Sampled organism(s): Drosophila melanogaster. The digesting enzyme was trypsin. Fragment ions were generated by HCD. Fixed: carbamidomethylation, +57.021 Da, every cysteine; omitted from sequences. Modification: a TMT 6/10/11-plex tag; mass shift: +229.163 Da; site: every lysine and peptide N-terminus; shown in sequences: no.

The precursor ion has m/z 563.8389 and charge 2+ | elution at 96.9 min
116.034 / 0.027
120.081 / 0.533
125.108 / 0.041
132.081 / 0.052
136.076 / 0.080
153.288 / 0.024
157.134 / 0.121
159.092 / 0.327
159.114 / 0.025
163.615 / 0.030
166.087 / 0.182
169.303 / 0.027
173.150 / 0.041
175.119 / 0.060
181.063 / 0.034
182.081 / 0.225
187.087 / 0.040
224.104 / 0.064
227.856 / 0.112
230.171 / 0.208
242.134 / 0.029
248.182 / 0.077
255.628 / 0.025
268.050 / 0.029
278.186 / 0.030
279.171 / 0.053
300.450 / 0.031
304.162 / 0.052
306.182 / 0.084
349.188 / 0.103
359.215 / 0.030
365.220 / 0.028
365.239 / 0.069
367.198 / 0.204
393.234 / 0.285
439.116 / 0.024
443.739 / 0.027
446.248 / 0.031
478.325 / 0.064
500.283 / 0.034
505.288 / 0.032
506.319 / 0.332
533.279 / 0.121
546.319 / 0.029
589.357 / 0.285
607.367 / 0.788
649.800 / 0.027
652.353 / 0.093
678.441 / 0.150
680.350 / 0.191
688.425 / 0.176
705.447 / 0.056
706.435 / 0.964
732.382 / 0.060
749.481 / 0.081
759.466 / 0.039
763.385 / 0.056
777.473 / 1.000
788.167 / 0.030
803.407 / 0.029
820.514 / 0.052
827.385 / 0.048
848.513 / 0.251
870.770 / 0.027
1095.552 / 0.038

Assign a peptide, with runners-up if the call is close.
- YLTVAAIF, very strong, 99%

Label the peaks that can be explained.
immonium F 120.081 | immonium Y 136.076 | y(1) 166.087 | intact tag 230.171 | y(2) 279.171 | a(1) 365.239 | b(1) 393.234 | a(2) 478.325 | b(2) 506.319 | b(3)-H2O 589.357 | b(3) 607.367 | a(4) 678.441 | b(4)-H2O 688.425 | b(4) 706.435 | a(5) 749.481 | b(5)-H2O 759.466 | b(5) 777.473 | a(6) 820.514 | b(6) 848.513

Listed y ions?
y1 and y2.

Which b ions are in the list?
b1, b2, b3, b4, b5 and b6.